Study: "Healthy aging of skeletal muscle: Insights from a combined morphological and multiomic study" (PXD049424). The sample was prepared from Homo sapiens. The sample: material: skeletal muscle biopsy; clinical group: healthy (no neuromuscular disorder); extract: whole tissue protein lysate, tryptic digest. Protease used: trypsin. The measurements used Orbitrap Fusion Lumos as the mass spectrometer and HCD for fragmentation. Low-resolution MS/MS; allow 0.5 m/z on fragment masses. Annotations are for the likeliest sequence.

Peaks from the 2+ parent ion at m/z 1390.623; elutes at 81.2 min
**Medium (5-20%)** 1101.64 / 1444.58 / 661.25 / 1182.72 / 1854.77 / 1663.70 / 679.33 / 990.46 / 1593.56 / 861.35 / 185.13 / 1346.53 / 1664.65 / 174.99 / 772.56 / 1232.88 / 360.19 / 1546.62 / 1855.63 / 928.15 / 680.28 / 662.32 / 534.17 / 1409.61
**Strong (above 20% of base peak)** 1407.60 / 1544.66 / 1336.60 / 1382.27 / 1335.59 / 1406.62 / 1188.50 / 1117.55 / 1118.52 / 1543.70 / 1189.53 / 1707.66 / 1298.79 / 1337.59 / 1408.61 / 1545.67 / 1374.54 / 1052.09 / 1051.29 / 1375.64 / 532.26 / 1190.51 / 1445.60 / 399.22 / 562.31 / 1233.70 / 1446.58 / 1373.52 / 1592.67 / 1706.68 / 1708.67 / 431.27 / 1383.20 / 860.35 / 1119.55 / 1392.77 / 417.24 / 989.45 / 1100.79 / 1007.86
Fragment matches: 1407.60 [y14], 1544.66 [y15], 1336.60 [y13], 1118.52 [y11], 1189.53 [y12], 1707.66 [y16], 1298.79 [y23(2+)], 1337.59 [y13 iso1], 1408.61 [y14 iso1], 1545.67 [y15 iso1], 1051.29 [y19(2+)], 532.26 [y5], 1190.51 [y12 iso1], 399.22 [b4-H2O], 562.31 [b5-H2O], 1373.52 [b11], 1708.67 [y16 iso1], 431.27 [y4], 860.35 [b15(2+)], 1119.55 [y11 iso1], 417.24 [b4], 1007.86 [y18(2+)], 1444.58 [b12], 661.25 [y6 or b6-H2O], 1182.72 [y21(2+)], 1854.77 [y17], 679.33 [b6], 990.46 [y9], 861.35 [y8], 185.13 [b2], 174.99 [y1], 360.19 [y3], 1855.63 [y17 iso1], 928.15 [y17(2+)]
Putative peptide: AIMTYVSC(cam)FYHAFAGAEQ(deam)AETAANR
How sure: leaning